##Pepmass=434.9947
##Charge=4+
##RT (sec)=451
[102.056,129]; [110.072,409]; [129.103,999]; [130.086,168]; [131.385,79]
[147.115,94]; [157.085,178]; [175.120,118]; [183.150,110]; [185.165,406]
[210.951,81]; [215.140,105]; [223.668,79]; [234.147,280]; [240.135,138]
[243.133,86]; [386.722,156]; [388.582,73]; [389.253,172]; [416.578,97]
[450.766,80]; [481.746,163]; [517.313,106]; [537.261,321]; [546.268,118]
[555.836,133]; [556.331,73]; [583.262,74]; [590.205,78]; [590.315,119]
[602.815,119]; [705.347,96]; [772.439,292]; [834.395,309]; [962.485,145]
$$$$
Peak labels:
175.120  y1
389.253  y3
517.313  y4
772.439  y7
386.722  y7(2+)
450.766  y8(2+)
555.836  y10(2+)
416.578  y11(3+)
240.135  b2-18
102.056  Imm-E
110.072  Imm-H
Likeliest peptide: KEMTHPIKPSAQTLR
Match confidence: confident
Mods: none
Calculated mass: 1735.9403 Da
Precursor mass error: +5.4 ppm
Species: Saccharomyces cerevisiae
Neutral mass: 1735.950 Da
Termini: one end was not made by the enzyme
Residues whose order the peaks leave open: K1-T4, P6-I7, P9-A11, T13-L14

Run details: Sample origin: Saccharomyces cerevisiae. The protease here was trypsin. Peptide fragmentation: HCD.